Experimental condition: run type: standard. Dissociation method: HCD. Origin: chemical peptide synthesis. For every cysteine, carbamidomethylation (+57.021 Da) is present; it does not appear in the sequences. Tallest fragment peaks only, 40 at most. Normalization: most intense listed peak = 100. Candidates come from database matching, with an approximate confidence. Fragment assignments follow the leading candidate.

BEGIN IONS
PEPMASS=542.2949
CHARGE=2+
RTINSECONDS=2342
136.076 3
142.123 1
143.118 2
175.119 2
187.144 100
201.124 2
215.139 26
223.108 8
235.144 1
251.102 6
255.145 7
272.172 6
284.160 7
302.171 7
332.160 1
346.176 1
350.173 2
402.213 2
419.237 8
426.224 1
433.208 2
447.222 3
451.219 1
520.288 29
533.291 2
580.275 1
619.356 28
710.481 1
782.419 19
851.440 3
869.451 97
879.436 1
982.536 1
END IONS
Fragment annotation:
ion	m/z
y1	175.119
y2	272.172
y3	419.237
y4	520.288
y5	619.356
y6	782.419
y7	869.451
y8	982.536
b2	215.139
b3	302.171
y2-NH3	255.145
y3-NH3	402.213
y7-H2O	851.440
y7-H2O^2+	426.224
b3-H2O	284.160
b4-H2O	447.222
a2	187.144
precursor-H2O^2+	533.291
internal-LS	201.124
internal-SY-CO	223.108
internal-SY	251.102
internal-SYV-H2O	332.160
internal-TFP	346.176
internal-SYV	350.173
internal-SYVT	451.219
immonium Y	136.076
Leading candidate: TLSYVTFPR
Posterior probability: 0.99
Modified residues: none
Error: -0.7 ppm
Matched intensity: 97%
Bond coverage: 8 of 8
Order not fixed by the main ion series: none